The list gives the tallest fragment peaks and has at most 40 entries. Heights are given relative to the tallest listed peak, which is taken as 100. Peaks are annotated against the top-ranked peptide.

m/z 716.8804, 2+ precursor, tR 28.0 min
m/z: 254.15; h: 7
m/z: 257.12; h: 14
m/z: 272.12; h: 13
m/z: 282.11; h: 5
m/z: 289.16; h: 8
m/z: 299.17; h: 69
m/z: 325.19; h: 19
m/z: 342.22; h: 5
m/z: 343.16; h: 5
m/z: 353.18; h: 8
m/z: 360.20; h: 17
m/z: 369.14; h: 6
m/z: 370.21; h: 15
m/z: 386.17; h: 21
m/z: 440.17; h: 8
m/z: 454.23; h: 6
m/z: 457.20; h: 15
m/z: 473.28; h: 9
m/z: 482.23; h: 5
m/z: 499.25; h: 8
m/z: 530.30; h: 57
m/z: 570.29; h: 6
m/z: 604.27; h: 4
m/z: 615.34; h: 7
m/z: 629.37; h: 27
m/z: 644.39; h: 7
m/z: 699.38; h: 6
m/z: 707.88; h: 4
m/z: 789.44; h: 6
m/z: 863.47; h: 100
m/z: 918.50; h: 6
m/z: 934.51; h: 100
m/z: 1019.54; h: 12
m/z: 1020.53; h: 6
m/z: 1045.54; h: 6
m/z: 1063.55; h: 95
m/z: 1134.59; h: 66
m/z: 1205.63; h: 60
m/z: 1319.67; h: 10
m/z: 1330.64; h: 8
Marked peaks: {"257.12": "int. NAA", "272.12": "int. AAE", "289.16": "y(2)", "299.17": "b(3)", "343.16": "int. AAEA", "353.18": "b(4)-17", "360.20": "y(3)", "370.21": "b(4)", "386.17": "int. NAAE", "473.28": "y(4)", "482.23": "b(5)-17", "499.25": "b(5)", "530.30": "y(5)", "570.29": "b(6)", "629.37": "y(6)", "699.38": "y(7)-17", "707.88": "p-18^2", "863.47": "y(8)", "934.51": "y(9)", "1045.54": "y(10)-18", "1063.55": "y(10)", "1134.59": "y(11)", "1205.63": "y(12)", "1319.67": "y(13)"}
Leading candidate: INAAEAFSVGLANR
Probability: 99%
Calculated mass: 1431.7470 Da
Error: -0.5 ppm
Bonds covered: 11 of 13
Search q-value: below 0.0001
Protein match: Enoyl-CoA hydratase (HNV28_13080, A0A7Y4HFJ1)
Protein positions: 166-179
Measured neutral mass: 1431.746 Da

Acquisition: Sample: Myxococcus xanthus DK 1622. Sample details: strain: DK1622 background; material: cells. Digestion: trypsin. Instrument: Orbitrap Exploris 480, HCD.